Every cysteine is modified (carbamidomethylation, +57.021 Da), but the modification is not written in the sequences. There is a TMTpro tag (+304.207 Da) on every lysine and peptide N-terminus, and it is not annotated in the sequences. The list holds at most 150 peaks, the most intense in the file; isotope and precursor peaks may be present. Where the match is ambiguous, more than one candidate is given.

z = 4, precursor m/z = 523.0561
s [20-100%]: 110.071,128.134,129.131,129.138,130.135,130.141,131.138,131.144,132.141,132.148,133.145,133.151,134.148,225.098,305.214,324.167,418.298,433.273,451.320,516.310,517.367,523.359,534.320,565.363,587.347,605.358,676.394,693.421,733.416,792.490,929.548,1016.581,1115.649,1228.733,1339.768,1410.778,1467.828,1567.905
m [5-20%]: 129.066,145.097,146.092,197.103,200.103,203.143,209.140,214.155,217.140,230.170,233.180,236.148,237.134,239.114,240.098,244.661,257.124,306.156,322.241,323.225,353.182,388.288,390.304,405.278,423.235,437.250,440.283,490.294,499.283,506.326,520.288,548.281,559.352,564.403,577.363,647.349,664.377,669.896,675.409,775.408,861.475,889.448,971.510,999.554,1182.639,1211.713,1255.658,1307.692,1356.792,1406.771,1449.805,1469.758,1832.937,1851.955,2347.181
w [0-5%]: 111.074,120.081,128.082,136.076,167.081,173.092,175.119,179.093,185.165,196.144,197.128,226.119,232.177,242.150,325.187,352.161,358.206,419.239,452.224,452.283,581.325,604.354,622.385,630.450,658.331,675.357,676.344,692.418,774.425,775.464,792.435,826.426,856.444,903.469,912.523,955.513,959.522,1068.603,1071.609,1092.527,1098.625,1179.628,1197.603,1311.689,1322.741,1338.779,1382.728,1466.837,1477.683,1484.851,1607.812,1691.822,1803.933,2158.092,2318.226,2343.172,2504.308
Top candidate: QTAQQIVSHVQNK
Estimated probability: 0.99
Modifications: only the fixed ones; Elemental formula: C78[13C]14H155N23[15N]4O27; Calculated mass: 2088.1937 Da; Mass error: +0.8 ppm; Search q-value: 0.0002; Protein match: Family with sequence similarity 120 member A (Fam120a, D4AB03); Protein positions: 117-129; Order not fixed by the main ion series: none
Fragment annotation: 534.320 = b2, 516.310 = b2-H2O, 129.138 = tag reporter, 693.421 = y3, 433.273 = b1, 605.358 = b3, 128.134 = tag reporter, 131.138 = tag reporter, 131.144 = tag reporter, 130.141 = tag reporter, 133.145 = tag reporter, 132.148 = tag reporter, 129.131 = tag reporter, 132.141 = tag reporter, 1016.581 = y6, 134.148 = tag reporter, 133.151 = tag reporter, 792.490 = y4, 130.135 = tag reporter, 565.363 = y2, 110.071 = immonium H, 1115.649 = y7, 929.548 = y5, 451.320 = y1, 1467.828 = y10-NH3, 1228.733 = y8, 305.214 = cleaved tag, 587.347 = b3-H2O, 324.167 = int VSH, 676.394 = y3-NH3, 1339.768 = y9-NH3, 225.098 = int SH, 733.416 = b4, 506.326 = a2, 861.475 = b5, 1211.713 = y8-NH3, 577.363 = a3, 1356.792 = y9, 257.124 = int QQ, 306.156 = int VSH-H2O, 209.140 = int HV-CO, 423.235 = int VSHV, 999.554 = y6-NH3, 405.278 = a1, 237.134 = int HV, 197.103 = int SH-CO, 214.155 = int QI-CO, 669.896 = y9-H2O(2+), 437.250 = int IVSH, 675.409 = y3-H2O, 200.103 = int AQ, 145.097 = int TA-CO, 1098.625 = y7-NH3, 1484.851 = y10, 1466.837 = y10-H2O, 452.224 = int SHVQ, 912.523 = y5-NH3, 1338.779 = y9-H2O, 242.150 = int QI, 111.074 = immonium H+i, 775.464 = y4-NH3, 173.092 = int TA

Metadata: Organism: Rattus norvegicus. The sample: material: hippocampus; time: aged (70 weeks old at start); tmt mix: ethanol gavage and water gavage rats; fraction: 8. enzyme=trypsin. Spectra from Q Exactive HF.